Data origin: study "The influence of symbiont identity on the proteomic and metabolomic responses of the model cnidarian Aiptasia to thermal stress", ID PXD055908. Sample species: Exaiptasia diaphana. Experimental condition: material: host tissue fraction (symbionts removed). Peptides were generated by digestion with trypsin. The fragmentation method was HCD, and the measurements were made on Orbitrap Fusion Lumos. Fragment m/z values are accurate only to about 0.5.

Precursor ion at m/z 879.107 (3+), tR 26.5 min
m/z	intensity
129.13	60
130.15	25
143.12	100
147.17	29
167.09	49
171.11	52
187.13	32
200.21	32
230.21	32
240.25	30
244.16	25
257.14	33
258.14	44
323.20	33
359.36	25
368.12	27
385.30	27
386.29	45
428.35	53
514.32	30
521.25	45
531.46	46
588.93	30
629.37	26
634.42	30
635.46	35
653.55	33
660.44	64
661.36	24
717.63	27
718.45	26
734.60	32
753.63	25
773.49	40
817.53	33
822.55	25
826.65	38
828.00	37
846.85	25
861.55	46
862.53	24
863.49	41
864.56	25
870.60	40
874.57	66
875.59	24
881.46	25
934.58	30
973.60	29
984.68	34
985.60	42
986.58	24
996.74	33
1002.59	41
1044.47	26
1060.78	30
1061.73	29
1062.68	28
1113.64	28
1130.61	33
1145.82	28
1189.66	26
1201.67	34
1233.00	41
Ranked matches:
#1 H[Carbamidomethyl]KIAQVEAQNEEAQQTIEQQQK	65%
Neutral mass: 2634.299 Da
Interpreted peaks:
147.17  y1
531.46  y4
660.44  y5
773.49  y6
874.57  y7
1002.59  y8
1130.61  y9
1201.67  y10
323.20  b2
635.46  b5
734.60  b6
368.12  b6++
863.49  b7
934.58  b8
588.93  b10++
653.55  b11++
753.63  b13++
817.53  b14++
881.46  b15++
129.13  y1-H2O
385.30  y3-H2O
514.32  y4-NH3
1113.64  y9-NH3
167.09  a1
661.36  y5 isotope
864.56  b7 isotope
875.59  y7 isotope